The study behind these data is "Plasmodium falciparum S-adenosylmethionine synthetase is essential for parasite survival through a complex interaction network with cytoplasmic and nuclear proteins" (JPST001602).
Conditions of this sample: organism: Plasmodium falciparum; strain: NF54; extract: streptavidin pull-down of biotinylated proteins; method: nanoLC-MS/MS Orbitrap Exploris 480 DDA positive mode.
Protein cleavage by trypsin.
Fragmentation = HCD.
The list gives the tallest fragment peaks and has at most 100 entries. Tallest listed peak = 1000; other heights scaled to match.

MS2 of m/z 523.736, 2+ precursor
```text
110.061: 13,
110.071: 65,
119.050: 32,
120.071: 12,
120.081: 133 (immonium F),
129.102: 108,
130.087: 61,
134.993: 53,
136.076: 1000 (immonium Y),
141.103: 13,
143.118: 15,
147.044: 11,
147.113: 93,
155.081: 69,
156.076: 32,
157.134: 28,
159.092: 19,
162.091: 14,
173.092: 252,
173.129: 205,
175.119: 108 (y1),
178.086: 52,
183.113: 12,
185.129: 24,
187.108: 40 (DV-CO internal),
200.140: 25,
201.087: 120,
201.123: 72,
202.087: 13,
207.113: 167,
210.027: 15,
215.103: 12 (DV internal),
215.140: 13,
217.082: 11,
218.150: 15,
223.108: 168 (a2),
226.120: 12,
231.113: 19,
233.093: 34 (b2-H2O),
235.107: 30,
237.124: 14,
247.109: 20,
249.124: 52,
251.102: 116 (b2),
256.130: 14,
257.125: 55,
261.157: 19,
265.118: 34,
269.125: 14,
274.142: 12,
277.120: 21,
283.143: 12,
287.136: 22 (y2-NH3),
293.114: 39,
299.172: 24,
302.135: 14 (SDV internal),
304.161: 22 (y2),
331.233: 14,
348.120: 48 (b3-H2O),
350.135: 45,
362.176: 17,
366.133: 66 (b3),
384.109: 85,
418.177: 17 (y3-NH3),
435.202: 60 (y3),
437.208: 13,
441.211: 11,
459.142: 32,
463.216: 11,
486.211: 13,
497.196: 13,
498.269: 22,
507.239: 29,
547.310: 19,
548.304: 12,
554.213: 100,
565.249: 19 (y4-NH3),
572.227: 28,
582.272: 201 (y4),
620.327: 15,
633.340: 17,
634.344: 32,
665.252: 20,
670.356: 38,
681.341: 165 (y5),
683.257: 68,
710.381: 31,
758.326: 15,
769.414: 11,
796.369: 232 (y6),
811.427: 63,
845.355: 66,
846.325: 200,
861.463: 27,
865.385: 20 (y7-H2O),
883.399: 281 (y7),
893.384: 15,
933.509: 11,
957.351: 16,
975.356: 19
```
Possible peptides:
  YSDVFMER	firm
Theoretical neutral mass: 1045.4539 Da; Intensity explained: 47%; Backbone bonds with an ion: 7 of 7; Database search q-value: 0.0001; Order not fixed by the main ion series: none